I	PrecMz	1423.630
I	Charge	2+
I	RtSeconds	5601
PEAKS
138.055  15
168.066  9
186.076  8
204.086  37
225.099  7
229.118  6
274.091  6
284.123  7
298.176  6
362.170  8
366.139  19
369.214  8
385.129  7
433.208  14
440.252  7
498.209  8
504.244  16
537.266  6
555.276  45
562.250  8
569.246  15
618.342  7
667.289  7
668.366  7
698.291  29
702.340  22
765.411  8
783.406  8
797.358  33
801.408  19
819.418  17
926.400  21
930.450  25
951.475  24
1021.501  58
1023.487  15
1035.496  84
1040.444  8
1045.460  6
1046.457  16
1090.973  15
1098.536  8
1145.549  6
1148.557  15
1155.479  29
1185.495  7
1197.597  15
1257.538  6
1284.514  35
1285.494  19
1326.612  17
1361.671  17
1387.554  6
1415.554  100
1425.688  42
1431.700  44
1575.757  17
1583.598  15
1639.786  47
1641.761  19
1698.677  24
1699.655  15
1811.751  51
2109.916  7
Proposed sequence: SHC(+57.02)IAEVENDEMPADLPSLAADFVES
Confidence in the match: firm
Modified residues: carbamidomethylation on C3 | Molecular formula: C120H184N30O46S2 | Calculated monoisotopic mass: 2845.2422 Da | Matched intensity: 50% | Bonds covered: 14 of 25 | Protein match: Albumin (ALB, P02768) | Species: Homo sapiens | Order not shown by the fragments: S1-H2, P13-D15, P17-A20, A21-S26
Interpreted peaks:
1415.554,b12+
1035.496,y10+
1811.751,b16+
555.276,internal-PSLAAD
1431.700,y14+
1284.514,b11+
797.358,b7+
698.291,b6+
1155.479,b10+
1698.677,b15+
926.400,b8+
1046.457,b19-NH3++
569.246,b5+
433.208,internal-ADFV
369.214,internal-PSLA
498.209,b4+
362.170,internal-DFV
1040.444,b9+
284.123,internal-PAD
385.129,b3+
440.252,internal-PSLAA
667.289,y6+
225.099,b2+
229.118,internal-EV
1387.554,a12+
298.176,internal-LPS

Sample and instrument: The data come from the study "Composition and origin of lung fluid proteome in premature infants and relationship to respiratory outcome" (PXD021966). Organism(s): Homo sapiens. Digestion protease: trypsin. Instrument: Q Exactive (fragmentation by HCD).